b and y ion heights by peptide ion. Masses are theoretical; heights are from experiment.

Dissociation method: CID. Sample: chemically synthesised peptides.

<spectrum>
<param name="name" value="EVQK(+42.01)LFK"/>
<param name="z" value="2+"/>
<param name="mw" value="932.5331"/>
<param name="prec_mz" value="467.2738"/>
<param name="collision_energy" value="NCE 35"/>
<mass>147.113 229.118 294.181 353.218 357.177 394.221 402.753 407.265 527.282 577.371 640.366 705.429 787.435 804.498</mass>
<abundance>49 6 100 26 6 2 4 50 1 44 7 31 14 2</abundance>
<label>"y1" "b2" "y2" "y5++" "b3" "b6++" "y6++" "y3" "b4" "y4" "b5" "y5" "b6" "y6"</label>
</spectrum>

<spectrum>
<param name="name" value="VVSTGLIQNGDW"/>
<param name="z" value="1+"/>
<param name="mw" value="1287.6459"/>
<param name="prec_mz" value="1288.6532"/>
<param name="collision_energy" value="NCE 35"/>
<mass>491.188 557.329 619.247 670.413 732.331 798.472 845.415 902.437 912.515 969.536 1003.484 1084.563 1090.516 1189.585</mass>
<abundance>4 9 43 24 31 27 6 19 25 18 35 93 100 2</abundance>
<label>"y4" "b6" "y5" "b7" "y6" "b8" "y7" "y8" "b9" "b10" "y9" "b11" "y10" "y11"</label>
</spectrum>

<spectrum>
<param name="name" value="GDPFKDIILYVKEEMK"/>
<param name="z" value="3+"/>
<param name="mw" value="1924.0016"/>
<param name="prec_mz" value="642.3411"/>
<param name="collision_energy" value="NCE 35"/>
<mass>382.205 443.737 463.736 500.279 520.278 576.820 581.811 633.362 664.333 690.876 754.923 763.402 773.383 828.457 876.984 886.467 926.465 999.551 1039.549 1162.614</mass>
<abundance>20 10 40 10 50 10 10 30 70 30 30 90 40 40 100 60 90 40 30 10</abundance>
<label>"y6++" "b8++" "y7++" "b9++" "y8++" "y9++" "b10++" "y10++" "y5" "y11++" "y12++" "y6" "b7" "y13++" "y14++" "b8" "y7" "b9" "y8" "b10"</label>
</spectrum>

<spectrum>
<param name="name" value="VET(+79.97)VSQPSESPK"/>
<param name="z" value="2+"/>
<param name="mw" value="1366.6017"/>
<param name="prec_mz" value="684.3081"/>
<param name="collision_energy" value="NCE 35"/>
<mass>229.118 244.166 331.198 410.132 460.240 509.201 547.272 570.253 596.233 644.325 724.291 772.384 859.416 958.484 1037.419 1124.451 1139.498</mass>
<abundance>7 3 10 8 1 11 1 1 6 100 13 19 89 9 3 2 11</abundance>
<label>"b2" "y2" "y3" "b3" "y4" "b4" "y5" "y10++" "b5" "y6" "b6" "y7" "y8" "y9" "b9" "b10" "y10"</label>
</spectrum>

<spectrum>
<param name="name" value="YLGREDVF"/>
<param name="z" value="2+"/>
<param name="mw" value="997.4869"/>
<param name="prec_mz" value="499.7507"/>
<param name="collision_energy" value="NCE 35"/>
<mass>166.086 265.155 277.155 333.166 334.176 361.677 367.677 380.182 417.211 418.219 490.277 509.224 619.320 722.347 734.347 833.415 835.431</mass>
<abundance>29 5 20 2 4 2 4 2 32 5 19 1 5 100 14 92 8</abundance>
<label>"y1" "y2" "b2" "y5++" "b3" "y6++" "b6++" "y3" "b7++" "y7++" "b4" "y4" "b5" "y6" "b6" "b7" "y7"</label>
</spectrum>

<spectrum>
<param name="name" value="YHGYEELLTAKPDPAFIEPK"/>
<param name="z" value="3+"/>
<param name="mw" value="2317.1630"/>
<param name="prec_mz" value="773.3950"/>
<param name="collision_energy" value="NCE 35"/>
<mass>244.166 301.130 358.151 507.269 571.316 650.257 653.327 657.359 713.901 759.367 801.451 834.964 892.384 899.485 916.477 973.488 981.017 1005.468 1009.528 1013.530 1038.010 1106.515 1141.625 1177.552</mass>
<abundance>3 14 1 1 2 1 1 3 2 12 22 2 3 7 2 2 7 7 100 31 14 3 2 7</abundance>
<label>"y2" "b2" "b3" "y9++" "y10++" "b5" "b11++" "y12++" "y13++" "b13++" "y7" "y15++" "b7" "y16++" "y8" "b17++" "y17++" "b8" "y18++" "y9" "b18++" "b9" "y10" "b10"</label>
</spectrum>

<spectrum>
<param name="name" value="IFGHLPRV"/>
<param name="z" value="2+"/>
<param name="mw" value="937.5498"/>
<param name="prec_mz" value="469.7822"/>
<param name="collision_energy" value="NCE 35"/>
<mass>261.160 274.187 311.195 318.181 339.706 371.240 411.243 413.240 455.240 484.324 568.324 621.383 678.405 825.473</mass>
<abundance>13 2 30 3 100 58 12 91 20 47 28 10 72 6</abundance>
<label>"b2" "y2" "y5++" "b3" "y6++" "y3" "b7++" "y7++" "b4" "y4" "b5" "y5" "y6" "y7"</label>
</spectrum>

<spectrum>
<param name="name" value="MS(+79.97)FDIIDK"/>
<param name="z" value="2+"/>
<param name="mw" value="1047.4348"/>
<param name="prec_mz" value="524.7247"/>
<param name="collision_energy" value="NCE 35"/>
<mass>244.658 262.140 299.046 375.224 446.115 459.204 488.308 561.141 603.335 674.226 750.403 787.310 902.337 917.402</mass>
<abundance>25 37 25 62 62 37 100 25 37 25 50 12 12 62</abundance>
<label>"y4++" "y2" "b2" "y3" "b3" "y7++" "y4" "b4" "y5" "b5" "y6" "b6" "b7" "y7"</label>
</spectrum>

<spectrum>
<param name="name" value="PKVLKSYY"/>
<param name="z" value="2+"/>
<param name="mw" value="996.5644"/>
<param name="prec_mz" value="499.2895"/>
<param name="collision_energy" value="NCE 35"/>
<mass>182.081 226.155 283.705 325.223 327.221 345.145 386.716 408.753 432.177 438.307 450.763 560.271 566.402 653.434 673.356 772.424 816.498 900.519</mass>
<abundance>18 34 2 20 2 7 3 37 6 20 31 20 19 6 36 100 19 10</abundance>
<label>"y1" "b2" "b5++" "b3" "b6++" "y2" "y6++" "b7++" "y3" "b4" "y7++" "y4" "b5" "b6" "y5" "y6" "b7" "y7"</label>
</spectrum>

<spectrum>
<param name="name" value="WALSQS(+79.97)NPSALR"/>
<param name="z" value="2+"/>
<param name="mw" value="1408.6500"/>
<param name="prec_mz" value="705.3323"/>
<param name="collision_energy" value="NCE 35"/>
<mass>258.124 288.203 329.188 359.240 371.208 412.687 446.272 458.240 476.716 520.232 543.325 576.774 586.298 612.293 657.368 753.297 824.366 867.340 952.425 1039.457 1122.462 1152.541 1223.578 1235.546</mass>
<abundance>13 7 1 6 9 2 4 2 3 2 34 32 3 9 100 1 12 5 2 24 2 9 1 3</abundance>
<label>"b2" "y2" "y6++" "y3" "b3" "y7++" "y4" "b4" "y8++" "y9++" "y5" "y10++" "b5" "y11++" "y6" "b6" "y7" "b7" "y8" "y9" "b10" "y10" "y11" "b11"</label>
</spectrum>

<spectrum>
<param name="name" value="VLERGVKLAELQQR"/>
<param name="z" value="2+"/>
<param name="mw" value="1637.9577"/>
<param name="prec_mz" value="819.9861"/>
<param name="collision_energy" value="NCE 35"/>
<mass>303.178 342.202 431.236 493.293 498.303 544.320 548.330 555.325 571.338 604.872 649.389 654.393 668.901 673.363 713.910 732.930 744.400 770.452 782.488 857.484 895.572 966.609 985.579 1084.647 1095.652 1141.669 1208.736 1336.795 1464.853</mass>
<abundance>4 3 5 4 25 91 2 10 3 2 85 16 5 16 10 6 44 6 22 44 11 19 44 17 93 100 16 18 24</abundance>
<label>"y2" "b3" "y3" "y8++" "b4" "y4" "b10++" "b5" "y10++" "b11++" "y11++" "b6" "b12++" "y5" "y12++" "b13++" "y6" "y13++" "b7" "y7" "b8" "b9" "y8" "y9" "b10" "y10" "b11" "b12" "b13"</label>
</spectrum>

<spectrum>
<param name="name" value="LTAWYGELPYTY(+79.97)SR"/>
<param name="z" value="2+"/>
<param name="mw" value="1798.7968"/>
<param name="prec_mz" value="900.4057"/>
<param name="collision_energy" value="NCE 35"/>
<mass>472.255 505.181 606.228 635.319 664.782 692.340 757.821 769.292 793.340 821.383 843.864 866.344 934.467 979.428 1031.520 1108.471 1165.493 1194.583 1295.631 1328.556 1514.635 1538.660</mass>
<abundance>4 5 6 9 3 3 16 5 10 12 3 100 21 29 1 4 52 3 2 28 2 2</abundance>
<label>"b4" "y3" "y4" "b5" "y10++" "b6" "y11++" "y5" "y12++" "b7" "y13++" "y6" "b8" "y7" "b9" "y8" "y9" "b10" "b11" "y10" "y11" "b12"</label>
</spectrum>

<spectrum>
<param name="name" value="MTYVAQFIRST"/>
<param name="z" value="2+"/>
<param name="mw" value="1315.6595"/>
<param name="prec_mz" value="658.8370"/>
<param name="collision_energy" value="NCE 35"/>
<mass>207.098 233.095 363.199 396.159 461.261 476.283 495.227 542.793 555.792 566.264 593.317 599.308 623.351 694.323 751.410 822.447 841.391 921.515 954.475 1084.579 1110.576 1185.626 1197.609</mass>
<abundance>5 6 85 14 2 44 30 32 100 21 5 70 45 16 57 86 26 27 53 24 54 3 4</abundance>
<label>"y2" "b2" "y3" "b3" "y8++" "y4" "b4" "y9++" "b9++" "b5" "y10++" "b10++" "y5" "b6" "y6" "y7" "b7" "y8" "b8" "y9" "b9" "y10" "b10"</label>
</spectrum>